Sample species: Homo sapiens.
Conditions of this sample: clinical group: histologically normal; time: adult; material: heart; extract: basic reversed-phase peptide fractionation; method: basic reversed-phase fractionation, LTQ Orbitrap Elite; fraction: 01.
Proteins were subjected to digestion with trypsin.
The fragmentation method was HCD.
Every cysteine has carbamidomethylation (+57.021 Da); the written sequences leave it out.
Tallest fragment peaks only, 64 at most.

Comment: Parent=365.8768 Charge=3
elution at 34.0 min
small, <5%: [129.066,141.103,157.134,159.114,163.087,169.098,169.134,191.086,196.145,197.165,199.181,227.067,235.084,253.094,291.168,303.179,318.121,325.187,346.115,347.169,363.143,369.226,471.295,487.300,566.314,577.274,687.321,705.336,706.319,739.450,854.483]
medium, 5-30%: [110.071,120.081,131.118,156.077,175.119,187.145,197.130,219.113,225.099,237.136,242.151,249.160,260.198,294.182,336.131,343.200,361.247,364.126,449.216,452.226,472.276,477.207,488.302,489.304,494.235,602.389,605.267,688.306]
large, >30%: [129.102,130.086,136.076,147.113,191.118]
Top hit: IQN(deam)HIQTLK, 95%
Molecular formula: C48H82N14O15
Calculated monoisotopic mass: 1094.6084 Da
Precursor mass error: +0.1 ppm
Protein match: Dystrophin (DMD, P11532)
Organism: Homo sapiens
Observed mass: 1094.609 Da
Order taken from the database: I1-Q2
Peaks accounted for: 147.113 (y1), 260.198 (y2), 361.247 (y3), 489.304 (y4), 602.389 (y5), 739.450 (y6), 854.483 (y7), 242.151 (b2), 494.235 (b4), 129.102 (y1-18), 130.086 (y1-17), 471.295 (y4-18), 472.276 (y4-17), 477.207 (b4-17), 325.187 (int(IQT-18)), 343.200 (int(IQT)), 110.071 (immonium H)